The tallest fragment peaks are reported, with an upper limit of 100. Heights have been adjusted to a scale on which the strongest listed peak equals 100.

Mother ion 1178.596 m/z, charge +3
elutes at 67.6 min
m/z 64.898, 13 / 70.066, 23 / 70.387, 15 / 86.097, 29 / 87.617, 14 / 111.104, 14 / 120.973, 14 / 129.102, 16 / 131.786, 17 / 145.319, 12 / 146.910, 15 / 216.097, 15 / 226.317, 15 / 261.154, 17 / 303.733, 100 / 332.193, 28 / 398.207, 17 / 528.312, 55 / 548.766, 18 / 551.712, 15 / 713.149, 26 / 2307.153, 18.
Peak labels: 261.154 y2, 332.193 y3, 528.312 y5, 129.102 y1-H2O, 70.066 imm. P, 86.097 imm. L/I
Peptide candidates:
1. LLSPSPVHYGDAPNENTNVIDWGYPGVLPVANK, weak

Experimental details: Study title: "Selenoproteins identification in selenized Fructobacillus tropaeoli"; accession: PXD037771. Sampled organism(s): Fructobacillus tropaeoli. Sample conditions: strain: CRL 2034; material: cell-free extract; medium: MRSf; time: 24 h growth; extract: size-exclusion chromatography selenium peak fraction, trypsin digest. Proteins were proteolysed with trypsin. Mass spectrometer: Q Exactive HF. Fragmentation method: HCD.